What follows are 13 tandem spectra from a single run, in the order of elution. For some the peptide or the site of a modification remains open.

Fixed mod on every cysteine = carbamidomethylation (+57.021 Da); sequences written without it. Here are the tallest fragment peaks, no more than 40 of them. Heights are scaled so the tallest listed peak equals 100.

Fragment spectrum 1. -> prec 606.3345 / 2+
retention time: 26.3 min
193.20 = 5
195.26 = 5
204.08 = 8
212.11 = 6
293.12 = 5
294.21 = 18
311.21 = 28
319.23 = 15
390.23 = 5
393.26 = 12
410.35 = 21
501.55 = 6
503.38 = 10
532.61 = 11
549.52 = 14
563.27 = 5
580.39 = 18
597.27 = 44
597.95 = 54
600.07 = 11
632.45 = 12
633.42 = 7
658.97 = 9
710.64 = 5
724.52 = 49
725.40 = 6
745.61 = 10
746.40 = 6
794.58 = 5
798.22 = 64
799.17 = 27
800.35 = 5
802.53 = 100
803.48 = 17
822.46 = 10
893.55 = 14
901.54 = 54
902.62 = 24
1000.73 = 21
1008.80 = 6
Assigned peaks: 195.26 is b(2)-NH3 | 204.08 is y(2) | 212.11 is b(2) | 293.12 is b(3)-H2O | 294.21 is b(3)-NH3 | 311.21 is b(3) | 319.23 is y(3) | 390.23 is y(4) | 393.26 is b(4)-NH3 | 410.35 is b(4) | 503.38 is y(5) | 549.52 is y(11)^2 | 563.27 is b(6)-NH3 | 580.39 is b(6) | 597.27 is precursor-H2O^2 | 632.45 is y(6) | 745.61 is y(7) | 794.58 is a(8) | 802.53 is y(8) | 803.48 is y(8) M+1 | 822.46 is b(8) | 893.55 is b(9) | 901.54 is y(9) | 902.62 is y(9) M+1 | 1000.73 is y(10) | 1008.80 is b(10)
Candidate: NPVVGIELAN[Deamidated]GK
Match confidence: 99%
Close rivals: nothing close
Calculated mass: 1210.6558 Da
Mass error: -1.1 ppm
Backbone bonds with an ion: 10 of 11

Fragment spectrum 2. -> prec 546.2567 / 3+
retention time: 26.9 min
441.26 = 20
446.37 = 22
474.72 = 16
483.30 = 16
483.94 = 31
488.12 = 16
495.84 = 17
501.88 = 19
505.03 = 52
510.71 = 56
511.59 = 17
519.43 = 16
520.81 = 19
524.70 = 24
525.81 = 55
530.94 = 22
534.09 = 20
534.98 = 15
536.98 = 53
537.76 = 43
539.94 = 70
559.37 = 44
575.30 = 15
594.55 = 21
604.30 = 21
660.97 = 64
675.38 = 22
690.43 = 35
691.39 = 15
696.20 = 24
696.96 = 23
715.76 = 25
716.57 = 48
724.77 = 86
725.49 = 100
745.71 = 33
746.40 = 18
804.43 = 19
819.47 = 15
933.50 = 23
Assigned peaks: 446.37 is y(4) | 483.94 is y(12)^3 | 559.37 is y(5) | 660.97 is y(11)^2 or b(11)^2 | 690.43 is y(6) | 691.39 is y(6) M+1 | 696.20 is b(12)^2 | 724.77 is y(12)^2 | 745.71 is b(13)^2 | 819.47 is y(7)
Candidate: GMQDKQ[Deamidated]EEMLEAVK
Match confidence: 50%
Close rivals: GMQ[Deamidated]DKQEEMLEAVK (45%)
Protein match: Carbon monoxide dehydrogenase (acsE, A0A0U3EME7)
Taxon: Eubacterium limosum

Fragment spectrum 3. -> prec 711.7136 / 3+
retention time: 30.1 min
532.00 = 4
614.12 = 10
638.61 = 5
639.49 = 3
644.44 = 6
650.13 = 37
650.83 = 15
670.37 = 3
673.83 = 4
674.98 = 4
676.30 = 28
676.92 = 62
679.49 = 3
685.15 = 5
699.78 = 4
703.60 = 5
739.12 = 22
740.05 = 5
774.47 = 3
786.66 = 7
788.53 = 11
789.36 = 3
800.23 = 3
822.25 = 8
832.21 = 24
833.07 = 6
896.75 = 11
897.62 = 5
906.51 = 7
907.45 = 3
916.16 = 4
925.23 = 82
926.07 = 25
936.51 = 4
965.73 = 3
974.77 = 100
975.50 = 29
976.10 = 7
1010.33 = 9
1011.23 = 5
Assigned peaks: 614.12 is b(12)^2 | 650.13 is y(17)^3 | 703.60 is y(11)^2 | 739.12 is y(12)^2 | 788.53 is y(13)^2 | 832.21 is y(14)^2 | 896.75 is y(15)^2 | 906.51 is y(7) | 907.45 is y(7) M+1 | 925.23 is y(16)^2 | 974.77 is y(17)^2 | 1010.33 is y(18)^2
Candidate: LAVGESVAETLRPIQEEYK picked at isotope +1
Match confidence: 99%
Close rivals: nothing close
Calculated mass: 2131.1161 Da
Backbone bonds with an ion: 9 of 18
Protein match: Tryptophan--tRNA ligase (trpS, A0AAC9W2Z0)
Taxon: Eubacterium limosum

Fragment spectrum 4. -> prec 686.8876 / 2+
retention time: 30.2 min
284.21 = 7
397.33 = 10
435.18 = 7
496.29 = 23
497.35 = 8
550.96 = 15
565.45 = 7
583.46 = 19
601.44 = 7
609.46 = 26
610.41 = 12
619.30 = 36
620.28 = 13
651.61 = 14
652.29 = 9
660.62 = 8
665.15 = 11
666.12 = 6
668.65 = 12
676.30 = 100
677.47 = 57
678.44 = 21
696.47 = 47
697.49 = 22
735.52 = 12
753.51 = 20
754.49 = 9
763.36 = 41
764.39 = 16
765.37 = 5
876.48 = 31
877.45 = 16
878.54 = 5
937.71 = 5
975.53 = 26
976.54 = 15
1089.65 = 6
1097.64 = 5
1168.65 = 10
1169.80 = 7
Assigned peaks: 284.21 is b(3) | 397.33 is b(4) | 435.18 is y(4) | 496.29 is b(5) | 497.35 is b(5) M+1 | 609.46 is b(6) | 610.41 is b(6) M+1 | 619.30 is y(6) | 620.28 is y(6) M+1 | 676.30 is y(7) | 696.47 is b(7) | 697.49 is b(7) M+1 | 735.52 is b(8)-H2O | 753.51 is b(8) | 754.49 is b(8) M+1 | 763.36 is y(8) | 764.39 is y(8) M+1 | 876.48 is y(9) | 877.45 is y(9) M+1 | 937.71 is b(10) | 975.53 is y(10) | 976.54 is y(10) M+1 | 1097.64 is b(11) | 1168.65 is b(12) | 1169.80 is b(12) M+1
Candidate: GILIVISGPSCAGK picked at isotope +1
Match confidence: 99%
Close rivals: nothing close
Calculated mass: 1370.7592 Da
Backbone bonds with an ion: 9 of 13
Protein match: Guanylate kinase (gmk, A0AAC9QUD7)
Taxon: Eubacterium limosum

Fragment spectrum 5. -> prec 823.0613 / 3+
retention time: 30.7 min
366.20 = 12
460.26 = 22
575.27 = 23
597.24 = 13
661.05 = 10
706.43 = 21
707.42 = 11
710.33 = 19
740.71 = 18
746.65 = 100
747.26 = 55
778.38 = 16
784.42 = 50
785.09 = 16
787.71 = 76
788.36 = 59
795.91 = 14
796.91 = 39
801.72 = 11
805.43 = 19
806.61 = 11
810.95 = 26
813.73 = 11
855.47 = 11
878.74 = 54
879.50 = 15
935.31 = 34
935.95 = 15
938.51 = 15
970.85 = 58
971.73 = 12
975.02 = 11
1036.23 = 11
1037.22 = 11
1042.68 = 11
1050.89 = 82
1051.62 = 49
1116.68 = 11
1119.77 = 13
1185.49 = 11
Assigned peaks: 366.20 is b(3) | 597.24 is b(5) | 661.05 is y(13)^2 | 710.33 is b(6) | 746.65 is y(21)^3 | 778.38 is y(15)^2 or y(22)-H2O^3 | 784.42 is y(22)^3 | 878.74 is y(17)^2 | 935.31 is y(18)^2 | 970.85 is y(19)^2 | 1036.23 is b(20)^2 | 1050.89 is y(20)^2 | 1116.68 is y(11)
Candidate: DIHCAISNSFGFGGHNATLAFTK picked at isotope +2
Match confidence: 75%
Close rivals: DIHCAISN[Deamidated]SFGFGGHNATLAFTK picked at isotope +1 (10%); DIHCAISNSFGFGGHN[Deamidated]ATLAFTK picked at isotope +1 (5%)
Protein match: 3-oxoacyl-[acyl-carrier-protein] synthase 2 (B2M23_15235, A0AAC9W468)
Taxon: Eubacterium limosum

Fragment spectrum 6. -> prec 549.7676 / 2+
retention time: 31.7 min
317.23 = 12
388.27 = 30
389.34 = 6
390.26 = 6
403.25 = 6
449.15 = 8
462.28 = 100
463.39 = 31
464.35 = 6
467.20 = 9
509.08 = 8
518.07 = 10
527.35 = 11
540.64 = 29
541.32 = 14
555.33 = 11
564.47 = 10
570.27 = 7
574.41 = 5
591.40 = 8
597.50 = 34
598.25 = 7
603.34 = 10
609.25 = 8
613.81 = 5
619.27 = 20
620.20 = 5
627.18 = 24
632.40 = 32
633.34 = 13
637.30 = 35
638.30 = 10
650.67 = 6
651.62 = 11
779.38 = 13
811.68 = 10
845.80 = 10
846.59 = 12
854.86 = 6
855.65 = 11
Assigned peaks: 449.15 is b(4)-H2O | 462.28 is y(4) | 463.39 is y(4) M+1 | 467.20 is b(4) | 540.64 is precursor-H2O^2 | 609.25 is a(6) | 619.27 is b(6)-H2O | 632.40 is y(6) | 633.34 is y(6) M+1 | 637.30 is b(6) | 638.30 is b(6) M+1 | 779.38 is y(7)
Candidate: N[Deamidated]GFM[Oxidation]GIPFAK
Match confidence: 80%
Close rivals: nothing close

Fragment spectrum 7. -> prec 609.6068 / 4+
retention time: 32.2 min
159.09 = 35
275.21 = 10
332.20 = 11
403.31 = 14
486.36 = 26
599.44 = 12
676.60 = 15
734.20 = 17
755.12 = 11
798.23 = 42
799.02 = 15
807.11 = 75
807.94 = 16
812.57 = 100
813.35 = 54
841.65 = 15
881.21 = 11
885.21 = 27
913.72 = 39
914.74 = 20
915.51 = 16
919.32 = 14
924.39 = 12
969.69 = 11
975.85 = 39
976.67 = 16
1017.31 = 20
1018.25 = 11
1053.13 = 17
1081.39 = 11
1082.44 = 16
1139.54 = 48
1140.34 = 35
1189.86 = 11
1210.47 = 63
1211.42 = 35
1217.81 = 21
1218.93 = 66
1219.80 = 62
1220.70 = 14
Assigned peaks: nothing assigned
Candidate: unidentified

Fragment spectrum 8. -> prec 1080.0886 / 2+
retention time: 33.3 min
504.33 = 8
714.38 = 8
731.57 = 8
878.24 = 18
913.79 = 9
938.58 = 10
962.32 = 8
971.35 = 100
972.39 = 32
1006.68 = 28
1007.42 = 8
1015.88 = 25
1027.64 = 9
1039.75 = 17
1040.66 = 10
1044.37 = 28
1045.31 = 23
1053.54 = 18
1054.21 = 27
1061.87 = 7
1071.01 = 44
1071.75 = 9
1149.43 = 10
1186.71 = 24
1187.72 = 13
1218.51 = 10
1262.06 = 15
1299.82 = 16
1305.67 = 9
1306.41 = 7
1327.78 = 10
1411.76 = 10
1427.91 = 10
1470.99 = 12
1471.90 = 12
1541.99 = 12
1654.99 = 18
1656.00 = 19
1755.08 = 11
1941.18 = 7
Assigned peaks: 504.33 is b(4) | 714.38 is b(6)-NH3 or y(13)^2 | 731.57 is b(6) | 878.24 is b(15)^2 | 913.79 is b(16)^2 | 938.58 is y(9) | 971.35 is b(17)^2 | 1006.68 is b(18)^2 or y(18)-H2O^2 | 1015.88 is y(18)^2 | 1039.75 is y(10) | 1040.66 is y(10) M+1 | 1071.01 is precursor-H2O^2 | 1186.71 is y(11) | 1187.72 is y(11) M+1 | 1299.82 is y(12) | 1427.91 is y(13) | 1470.99 is b(12) | 1471.90 is b(12) M+1 | 1541.99 is b(13) | 1654.99 is y(15) | 1755.08 is b(15) | 1941.18 is b(17)
Candidate: KFIDNIQIFTHLANVADAK picked at isotope +1
Match confidence: 99%
Close rivals: nothing close
Calculated mass: 2157.1582 Da
Backbone bonds with an ion: 12 of 18

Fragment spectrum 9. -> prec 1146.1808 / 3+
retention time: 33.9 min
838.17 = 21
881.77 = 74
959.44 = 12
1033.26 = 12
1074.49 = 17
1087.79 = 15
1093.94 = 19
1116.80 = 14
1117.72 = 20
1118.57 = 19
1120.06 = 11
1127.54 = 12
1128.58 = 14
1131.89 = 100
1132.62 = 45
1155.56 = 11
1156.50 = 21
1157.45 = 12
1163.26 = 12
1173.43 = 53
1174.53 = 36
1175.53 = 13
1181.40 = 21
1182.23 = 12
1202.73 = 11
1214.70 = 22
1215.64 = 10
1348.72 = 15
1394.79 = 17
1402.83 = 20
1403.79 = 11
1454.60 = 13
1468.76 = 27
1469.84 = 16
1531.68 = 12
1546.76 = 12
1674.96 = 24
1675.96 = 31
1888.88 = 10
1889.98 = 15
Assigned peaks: 1074.49 is b(9) | 1116.80 is y(9) | 1131.89 is y(20)^2 | 1155.56 is b(10)-H2O | 1156.50 is b(10)-NH3 | 1157.45 is b(10)-NH3 M+1 | 1173.43 is b(10) | 1174.53 is b(10) M+1 | 1181.40 is y(21)^2 | 1402.83 is b(25)^2 | 1546.76 is y(13) | 1888.88 is b(17) | 1889.98 is b(17) M+1
Candidate: NSYDDSNDYVPTESTTVETTVEEQVQEVQK picked at isotope +2
Match confidence: 60%
Close rivals: nothing close

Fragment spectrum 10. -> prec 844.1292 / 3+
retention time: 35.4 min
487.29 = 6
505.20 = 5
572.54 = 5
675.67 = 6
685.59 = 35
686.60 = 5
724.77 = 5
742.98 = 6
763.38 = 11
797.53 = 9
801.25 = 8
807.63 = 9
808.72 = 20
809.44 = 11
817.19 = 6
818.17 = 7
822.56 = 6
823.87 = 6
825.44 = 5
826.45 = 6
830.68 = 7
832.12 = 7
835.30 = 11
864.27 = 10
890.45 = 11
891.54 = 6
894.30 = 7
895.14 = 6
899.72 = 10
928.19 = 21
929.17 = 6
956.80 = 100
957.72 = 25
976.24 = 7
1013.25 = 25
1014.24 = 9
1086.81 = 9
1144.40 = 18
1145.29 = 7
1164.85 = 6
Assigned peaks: 487.29 is b(4)-H2O | 505.20 is b(4) | 685.59 is y(13)^2 | 742.98 is y(14)^2 | 763.38 is y(22)^3 | 807.63 is y(15)^2 | 864.27 is y(16)^2 | 899.72 is y(17)^2 | 928.19 is y(18)^2 | 956.80 is y(19)^2 | 1013.25 is y(20)^2 | 1086.81 is y(21)^2 | 1144.40 is y(22)^2
Candidate: ELDFIGGALEDPKRPFVAILGGSK picked at isotope +1
Match confidence: 90%
Close rivals: nothing close
Calculated mass: 2528.3639 Da
Backbone bonds with an ion: 10 of 23
Protein match: Phosphoglycerate kinase (pgk, A0ABT5URA6)
Taxon: Eubacterium limosum

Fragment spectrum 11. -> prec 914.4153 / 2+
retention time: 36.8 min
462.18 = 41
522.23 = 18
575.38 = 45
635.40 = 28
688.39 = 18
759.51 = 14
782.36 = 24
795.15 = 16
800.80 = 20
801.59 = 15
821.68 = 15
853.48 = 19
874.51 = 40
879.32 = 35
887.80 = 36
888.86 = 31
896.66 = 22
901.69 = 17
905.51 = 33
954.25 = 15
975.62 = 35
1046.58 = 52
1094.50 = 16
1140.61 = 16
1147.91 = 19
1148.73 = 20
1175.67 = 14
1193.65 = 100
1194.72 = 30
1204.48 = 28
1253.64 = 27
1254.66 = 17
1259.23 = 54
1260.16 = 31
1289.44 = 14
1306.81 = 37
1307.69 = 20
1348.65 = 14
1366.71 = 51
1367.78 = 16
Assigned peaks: 462.18 is y(4) | 522.23 is b(5) | 575.38 is y(5) | 635.40 is b(6) | 688.39 is y(6) | 759.51 is y(7) | 782.36 is b(7) | 853.48 is b(8) | 874.51 is y(8) | 905.51 is precursor-H2O^2 | 975.62 is y(9) | 1046.58 is y(10) | 1140.61 is b(11) | 1175.67 is y(11)-H2O | 1193.65 is y(11) | 1194.72 is y(11) M+1 | 1253.64 is b(12) | 1254.66 is b(12) M+1 | 1306.81 is y(12) | 1307.69 is y(12) M+1 | 1348.65 is b(13)-H2O | 1366.71 is b(13) | 1367.78 is b(13) M+1
Candidate: DM[Oxidation]MGAIFATDALLGN[Deamidated]DR
Match confidence: 55%
Close rivals: DMM[Oxidation]GAIFATDALLGN[Deamidated]DR (40%)
Protein match: Methylcorrinoid:tetrahydrofolate methyltransferase (mtqA, P0DX08)
Taxon: Eubacterium limosum

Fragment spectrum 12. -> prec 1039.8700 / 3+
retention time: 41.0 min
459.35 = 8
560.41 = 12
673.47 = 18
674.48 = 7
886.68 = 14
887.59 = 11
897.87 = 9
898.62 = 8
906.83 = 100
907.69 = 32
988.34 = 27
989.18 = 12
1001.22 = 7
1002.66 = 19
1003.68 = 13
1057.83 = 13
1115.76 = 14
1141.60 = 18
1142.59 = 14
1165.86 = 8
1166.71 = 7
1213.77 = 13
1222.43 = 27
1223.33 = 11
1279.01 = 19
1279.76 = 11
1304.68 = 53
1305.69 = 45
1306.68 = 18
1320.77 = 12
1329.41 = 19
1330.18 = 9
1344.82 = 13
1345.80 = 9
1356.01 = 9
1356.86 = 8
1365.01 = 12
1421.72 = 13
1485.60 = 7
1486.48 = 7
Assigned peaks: 459.35 is y(4) | 560.41 is y(5) | 673.47 is y(6) | 674.48 is y(6) M+1 | 886.68 is b(15)^2 | 887.59 is y(8) | 906.83 is y(16)^2 | 988.34 is y(17)^2 | 1001.22 is b(17)^2 | 1002.66 is y(9) | 1003.68 is y(9) M+1 | 1057.83 is b(18)^2 | 1115.76 is y(10) | 1141.60 is b(10) | 1142.59 is b(10) M+1 | 1165.86 is b(20)^2 | 1213.77 is y(11)-NH3 or b(21)-NH3^2 | 1222.43 is b(21)^2 | 1279.01 is b(22)^2 | 1279.76 is y(22)^2 | 1304.68 is b(11) | 1305.69 is b(11) M+1 | 1329.41 is b(23)^2 | 1344.82 is y(12) | 1345.80 is y(12) M+1 | 1365.01 is b(24)^2 | 1485.60 is b(26)^2
Candidate: TEVVEHFGELYPEQLNDIDTILTALQK picked at isotope +2
Match confidence: 75%
Close rivals: TEVVEHFGELYPEQLN[Deamidated]DIDTILTALQK picked at isotope +1 (20%)
Protein match: Polyribonucleotide nucleotidyltransferase (pnp, A0AAC9QWQ6)
Taxon: Eubacterium limosum

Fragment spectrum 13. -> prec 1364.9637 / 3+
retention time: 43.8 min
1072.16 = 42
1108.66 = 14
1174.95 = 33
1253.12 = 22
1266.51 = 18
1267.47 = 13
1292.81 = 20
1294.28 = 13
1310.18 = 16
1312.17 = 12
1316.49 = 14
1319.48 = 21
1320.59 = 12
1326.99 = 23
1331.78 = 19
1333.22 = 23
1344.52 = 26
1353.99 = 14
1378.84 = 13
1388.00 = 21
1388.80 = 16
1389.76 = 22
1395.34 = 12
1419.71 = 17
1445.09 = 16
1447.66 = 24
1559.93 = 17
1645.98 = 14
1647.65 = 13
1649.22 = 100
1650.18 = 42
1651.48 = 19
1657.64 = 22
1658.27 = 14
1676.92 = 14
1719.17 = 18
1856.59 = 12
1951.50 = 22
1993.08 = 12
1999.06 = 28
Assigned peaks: 1326.99 is y(36)^3 | 1388.00 is y(13) | 1388.80 is y(13) M+1 | 1447.66 is y(26)^2 | 1559.93 is y(15) | 1649.22 is b(30)-H2O^2 | 1658.27 is b(30)^2
Candidate: IFGDYDGSLDDGSSHN[Deamidated]PYWEFEGDPLSAEIFSIGILK picked at isotope +1
Match confidence: 45%
Close rivals: IFGDYDGSLDDGSSHNPYWEFEGDPLSAEIFSIGILK picked at isotope +2 (15%)

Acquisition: Taxonomy: Eubacterium limosum. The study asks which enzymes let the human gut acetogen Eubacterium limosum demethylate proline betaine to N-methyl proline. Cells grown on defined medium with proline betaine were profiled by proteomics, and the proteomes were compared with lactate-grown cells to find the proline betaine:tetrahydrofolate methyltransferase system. Conditions of this sample: strain: ATCC 8486; material: cells; medium: defined medium with 50 mM proline betaine; treatment: growth substrate proline betaine. enzyme=trypsin. The mass spectrometer was Orbitrap Fusion. The fragment scans are low resolution (about ±0.5 m/z).